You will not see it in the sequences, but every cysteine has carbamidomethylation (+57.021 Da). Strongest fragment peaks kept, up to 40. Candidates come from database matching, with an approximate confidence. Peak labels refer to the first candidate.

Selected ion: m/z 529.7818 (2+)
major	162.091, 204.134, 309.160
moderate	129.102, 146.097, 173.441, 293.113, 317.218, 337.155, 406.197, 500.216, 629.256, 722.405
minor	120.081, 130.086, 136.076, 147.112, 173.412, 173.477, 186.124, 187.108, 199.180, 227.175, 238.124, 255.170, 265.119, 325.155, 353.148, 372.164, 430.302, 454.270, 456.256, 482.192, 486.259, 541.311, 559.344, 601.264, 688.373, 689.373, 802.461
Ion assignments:
147.11 → y1
204.13 → y2
317.22 → y3
430.30 → y4
559.34 → y5
722.41 → y6
337.16 → b2
500.22 → b3
629.26 → b4
129.10 → y1-H2O
130.09 → y1-NH3
186.12 → y2-H2O
187.11 → y2-NH3
146.10 → a1
309.16 → a2
601.26 → a4
199.18 → int(II-CO)
227.18 → int(II)
265.12 → int(YE-CO)
293.11 → int(YE)
406.20 → int(YEI)
120.08 → immonium F
136.08 → immonium Y
Proposed peptide: (+26.02)-FYYEIIGK (90%)
Modifications: an acetaldehyde adduct on the N-terminus
Matched intensity: 74%
Cleavages seen: 6 of 7
Protein match: Pseudaminic acid synthase (pseI, D5RFF8)
Protein positions: 478-485
Organism: Fusobacterium nucleatum
Measured neutral mass: 1057.549 Da

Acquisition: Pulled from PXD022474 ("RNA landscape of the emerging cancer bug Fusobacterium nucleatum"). The sample under study is from Fusobacterium nucleatum subsp. nucleatum ATCC 23726. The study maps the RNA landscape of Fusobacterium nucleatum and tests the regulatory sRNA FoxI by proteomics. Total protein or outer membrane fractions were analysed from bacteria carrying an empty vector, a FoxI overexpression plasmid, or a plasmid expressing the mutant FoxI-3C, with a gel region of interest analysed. Protease for the digest: trypsin. Precursors were fragmented using HCD; instrument: Orbitrap Fusion.